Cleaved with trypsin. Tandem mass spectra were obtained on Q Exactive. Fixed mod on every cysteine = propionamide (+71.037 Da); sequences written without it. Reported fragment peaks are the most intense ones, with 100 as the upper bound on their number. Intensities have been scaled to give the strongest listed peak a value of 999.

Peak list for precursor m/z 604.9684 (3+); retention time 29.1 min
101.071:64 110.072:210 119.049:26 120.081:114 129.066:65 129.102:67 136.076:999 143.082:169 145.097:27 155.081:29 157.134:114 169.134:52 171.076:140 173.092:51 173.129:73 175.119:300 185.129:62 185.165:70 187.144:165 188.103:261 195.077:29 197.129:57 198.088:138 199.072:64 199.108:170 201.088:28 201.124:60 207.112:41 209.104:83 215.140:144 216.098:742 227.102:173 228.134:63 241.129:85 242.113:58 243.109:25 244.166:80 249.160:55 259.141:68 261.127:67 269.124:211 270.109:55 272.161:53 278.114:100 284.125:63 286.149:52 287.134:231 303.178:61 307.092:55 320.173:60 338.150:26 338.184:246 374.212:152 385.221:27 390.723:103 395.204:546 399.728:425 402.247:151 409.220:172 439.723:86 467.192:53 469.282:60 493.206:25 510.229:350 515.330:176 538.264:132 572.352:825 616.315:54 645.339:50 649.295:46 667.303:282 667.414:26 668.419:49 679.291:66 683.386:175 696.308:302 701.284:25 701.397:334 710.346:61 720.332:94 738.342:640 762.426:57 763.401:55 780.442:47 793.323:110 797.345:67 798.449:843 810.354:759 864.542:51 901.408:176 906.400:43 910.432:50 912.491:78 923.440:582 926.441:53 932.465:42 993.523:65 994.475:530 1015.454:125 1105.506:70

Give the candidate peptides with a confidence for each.
1. SLHAEEAYNPEGLVQR	near certain

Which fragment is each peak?
101.07 is imm. Q, 110.07 is imm. H, 136.08 is imm. Y, 173.09 is internal AE-CO, 173.13 is a2+, 175.12 is y1+, 199.11 is internal PE-CO, 201.09 is internal AE, 201.12 is b2+, 209.10 is internal HA, 227.10 is internal PE, 228.13 is internal VQ, 278.11 is internal YN, 284.13 is internal PEG, 286.15 is y2-NH3+, 303.18 is y2+, 320.17 is b3-H2O+, 338.18 is b3+, 385.22 is y3-NH3+, 390.72 is y7-H2O++, 399.73 is y7++, 402.25 is y3+, 409.22 is b4+, 467.19 is internal HAEE, 515.33 is y4+, 538.26 is b5+, 572.35 is y5+, 649.30 is b6-H2O+, 667.30 is b6+, 683.39 is y6-H2O+, 701.40 is y6+, 710.35 is a7+, 720.33 is b7-H2O+, 738.34 is b7+, 780.44 is y7-H2O+, 798.45 is y7+, 901.41 is b8+, 912.49 is y8+, 1015.45 is b9+

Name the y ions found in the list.
y1, y2, y3, y4, y5, y6, y7 and y8.

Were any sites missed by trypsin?
Zero missed sites.

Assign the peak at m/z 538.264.
The identity of the m/z 538.264 peak is b5+: the first 5 residues (SLHAE), charge 1+.

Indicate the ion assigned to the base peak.
The peak at m/z 136.076 comes from imm. Y, that is, the immonium ion of tyrosine.